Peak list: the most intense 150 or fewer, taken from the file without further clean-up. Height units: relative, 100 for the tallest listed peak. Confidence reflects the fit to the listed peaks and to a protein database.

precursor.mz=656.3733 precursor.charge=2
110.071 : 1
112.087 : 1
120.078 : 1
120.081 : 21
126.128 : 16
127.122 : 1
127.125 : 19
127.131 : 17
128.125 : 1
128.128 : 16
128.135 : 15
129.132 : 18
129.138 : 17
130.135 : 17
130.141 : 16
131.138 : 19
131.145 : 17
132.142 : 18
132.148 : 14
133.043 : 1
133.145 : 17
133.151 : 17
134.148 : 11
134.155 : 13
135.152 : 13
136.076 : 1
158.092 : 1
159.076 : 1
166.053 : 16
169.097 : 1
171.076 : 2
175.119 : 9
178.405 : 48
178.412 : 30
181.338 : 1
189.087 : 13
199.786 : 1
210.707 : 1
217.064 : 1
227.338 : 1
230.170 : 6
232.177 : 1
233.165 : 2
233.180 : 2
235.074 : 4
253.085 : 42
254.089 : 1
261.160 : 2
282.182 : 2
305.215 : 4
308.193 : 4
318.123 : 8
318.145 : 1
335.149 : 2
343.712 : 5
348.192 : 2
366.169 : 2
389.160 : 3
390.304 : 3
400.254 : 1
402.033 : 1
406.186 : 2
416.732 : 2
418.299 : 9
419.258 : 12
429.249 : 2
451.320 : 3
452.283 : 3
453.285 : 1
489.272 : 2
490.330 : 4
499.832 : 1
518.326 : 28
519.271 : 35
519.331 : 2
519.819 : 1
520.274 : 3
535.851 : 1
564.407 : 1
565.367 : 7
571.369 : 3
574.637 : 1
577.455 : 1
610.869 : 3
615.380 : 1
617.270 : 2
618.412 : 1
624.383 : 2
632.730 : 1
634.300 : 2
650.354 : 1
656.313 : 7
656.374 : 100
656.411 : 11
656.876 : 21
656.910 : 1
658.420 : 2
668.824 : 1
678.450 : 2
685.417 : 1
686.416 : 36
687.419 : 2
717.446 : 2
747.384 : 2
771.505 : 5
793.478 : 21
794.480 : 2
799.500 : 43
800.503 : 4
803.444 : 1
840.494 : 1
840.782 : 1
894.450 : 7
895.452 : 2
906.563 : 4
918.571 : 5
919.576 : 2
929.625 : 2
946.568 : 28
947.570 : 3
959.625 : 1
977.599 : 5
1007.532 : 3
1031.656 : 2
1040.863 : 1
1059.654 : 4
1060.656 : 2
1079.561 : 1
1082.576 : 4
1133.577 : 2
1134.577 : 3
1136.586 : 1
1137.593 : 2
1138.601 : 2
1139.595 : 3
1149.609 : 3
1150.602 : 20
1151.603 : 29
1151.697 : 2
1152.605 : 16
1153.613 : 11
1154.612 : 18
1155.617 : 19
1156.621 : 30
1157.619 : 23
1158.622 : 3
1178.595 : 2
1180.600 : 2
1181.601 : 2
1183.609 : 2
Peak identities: y_1 +R (175.119), y_2 +C[Carbamidomethyl] (335.149), y_3 +A (406.186), y_4 +L (519.271), y_5 +D (634.300), y_6 +L (747.384), y_7 +F (894.450), b_1 +[TMTpro]-L (418.299), b_2 +F (565.367), b_3 +L (678.450), b_4 +D (793.478), b_5 +L (906.563), b_6 +A (977.599), y_1-NH3 (158.092), y_2-NH3 (318.123), y_3-NH3 (389.160), y_5-NH3 (617.270), a_1 (390.304), p^2+ (656.374), int. FLDL (489.272), Imm-R-NH3 (112.087), Imm-F (120.081), Imm-C(cam) (133.043), cleaved tag (305.215), tag reporter (126.128), tag reporter (127.122), tag reporter (127.125), tag reporter (127.131), tag reporter (128.125), tag reporter (128.128), tag reporter (128.135), tag reporter (129.132), tag reporter (129.138), tag reporter (130.135), tag reporter (130.141), tag reporter (131.138), tag reporter (131.145), tag reporter (132.142), tag reporter (132.148), tag reporter (133.145), tag reporter (133.151), tag reporter (134.148), tag reporter (134.155), tag reporter (135.152), y_4 isotope (520.274), p^2+ isotope (656.876), b_4 isotope (794.480), y_7 isotope (895.452)
Proposed peptide: [TMTpro]-LFLDLAC[Carbamidomethyl]R [0.99]
Chemical formula: C53[13C]7H99N13[15N]2O15S | Calculated monoisotopic mass: 1310.7341 Da | Error: -1.6 ppm | Matched intensity: 47% | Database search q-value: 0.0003 | Source protein: Ras-related protein Rab-30 (RAB30, Q15771) | Taxon: Homo sapiens | Precursor neutral mass: 1310.732 Da

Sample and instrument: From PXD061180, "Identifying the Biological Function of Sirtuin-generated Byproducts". The sample is from Homo sapiens. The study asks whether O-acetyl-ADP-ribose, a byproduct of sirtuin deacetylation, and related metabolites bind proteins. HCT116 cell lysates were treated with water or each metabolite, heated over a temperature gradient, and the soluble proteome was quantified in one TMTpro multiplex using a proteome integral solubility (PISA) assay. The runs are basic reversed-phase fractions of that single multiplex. Sample details: strain: HCT116; material: cell lysate; extract: soluble fraction after 48-58 °C heat gradient; multiplexed treatments: water control, O-acetyl-ADP-ribose, ADP-ribose, nicotinamide, NAD, AMP (1 mM each). Digested with trypsin. Acquisition details: instrument Orbitrap Fusion Lumos, fragmentation HCD.